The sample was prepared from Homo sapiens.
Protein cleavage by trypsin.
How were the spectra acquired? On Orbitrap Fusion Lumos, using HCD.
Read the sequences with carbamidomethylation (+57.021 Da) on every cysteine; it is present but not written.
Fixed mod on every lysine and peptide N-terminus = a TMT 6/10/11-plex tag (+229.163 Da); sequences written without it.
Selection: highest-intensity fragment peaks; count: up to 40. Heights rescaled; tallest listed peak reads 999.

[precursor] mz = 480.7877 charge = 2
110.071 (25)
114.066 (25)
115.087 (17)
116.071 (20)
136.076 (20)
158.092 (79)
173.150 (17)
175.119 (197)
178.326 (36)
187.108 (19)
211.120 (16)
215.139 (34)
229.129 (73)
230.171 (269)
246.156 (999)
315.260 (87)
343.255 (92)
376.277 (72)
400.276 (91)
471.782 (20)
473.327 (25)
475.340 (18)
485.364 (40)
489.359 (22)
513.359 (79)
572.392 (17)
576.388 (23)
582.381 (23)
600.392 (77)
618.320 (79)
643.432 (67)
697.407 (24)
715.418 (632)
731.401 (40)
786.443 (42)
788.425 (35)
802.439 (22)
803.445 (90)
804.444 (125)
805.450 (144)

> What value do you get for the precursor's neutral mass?
959.561 Da, found by subtracting 1.00728 from the m/z and multiplying the difference by 2.

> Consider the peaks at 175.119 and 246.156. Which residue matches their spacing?
The match is alanine (A): gap 71.037, residue mass 71.037.

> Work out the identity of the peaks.
y2 (246.156); b5 (715.418); tag ion (230.171); y1 (175.119); b1 (343.255); b2 (400.276); a1 (315.260); y6 (618.320); b3 (513.359); y1-NH3 (158.092); b4 (600.392); y2-NH3 (229.129); a3 (485.364); b5-H2O (697.407); b4-H2O (582.381); prec-H2O++ (471.782)

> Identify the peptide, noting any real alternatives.
1) IGLSDAR [near certain]

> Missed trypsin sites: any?
No.